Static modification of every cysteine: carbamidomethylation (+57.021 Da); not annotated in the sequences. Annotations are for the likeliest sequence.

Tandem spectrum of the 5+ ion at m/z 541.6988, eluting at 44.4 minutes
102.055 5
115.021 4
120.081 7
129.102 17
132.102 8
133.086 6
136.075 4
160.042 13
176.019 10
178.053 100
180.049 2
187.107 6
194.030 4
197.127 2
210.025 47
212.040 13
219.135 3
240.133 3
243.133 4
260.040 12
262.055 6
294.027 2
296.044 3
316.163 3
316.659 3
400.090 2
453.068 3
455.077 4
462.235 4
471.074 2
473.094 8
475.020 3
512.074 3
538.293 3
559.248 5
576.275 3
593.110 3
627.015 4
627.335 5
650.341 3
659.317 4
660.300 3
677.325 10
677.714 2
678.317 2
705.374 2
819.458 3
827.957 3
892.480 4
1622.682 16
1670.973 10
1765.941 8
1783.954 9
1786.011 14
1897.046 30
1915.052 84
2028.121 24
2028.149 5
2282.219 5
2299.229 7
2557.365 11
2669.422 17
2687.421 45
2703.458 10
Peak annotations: [(132.10, "y1 +L"), (1670.97, "y14"), (1786.01, "y15 +D"), (1915.05, "y16 +E"), (2028.15, "y17 +L"), (462.24, "b4"), (576.28, "b5 +N"), (677.33, "b6 +T"), (243.13, "y2-18"), (1897.05, "y16-18"), (2282.22, "y20-18"), (240.13, "b2-18"), (559.25, "b5-17"), (659.32, "b6-18"), (660.30, "b6-17"), (538.29, "p-17^5+"), (102.06, "immonium E"), (120.08, "immonium F")]
Assignment: KEFGNTLEDKARELISRIKQSEL
Estimated confidence: 90%
Mods: none
Molecular formula: C117H198N34O39
Calculated mass: 2703.4555 Da
Mass error: +0.8 ppm
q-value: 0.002
Protein match: Apolipoprotein C-I (APOC1, P02654)
Protein positions: 38-60
Observed mass: 2703.458 Da

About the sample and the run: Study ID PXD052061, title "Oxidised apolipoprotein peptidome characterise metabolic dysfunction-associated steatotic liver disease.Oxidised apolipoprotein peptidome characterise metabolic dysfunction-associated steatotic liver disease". Sampled organism(s): Homo sapiens. Serum from patients with biopsy-confirmed metabolic dysfunction-associated steatotic liver disease (MASLD) and matched healthy controls was profiled by untargeted low molecular weight proteomics and peptidomics. The goal was to find circulating peptides, especially oxidised apolipoprotein fragments, that distinguish MASLD from controls and relate to disease stage and metabolic features. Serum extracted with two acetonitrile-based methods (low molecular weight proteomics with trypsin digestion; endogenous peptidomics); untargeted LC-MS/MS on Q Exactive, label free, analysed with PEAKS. Experimental condition: material: serum. These are peptides measured without any protease digest. Measured on Q Exactive.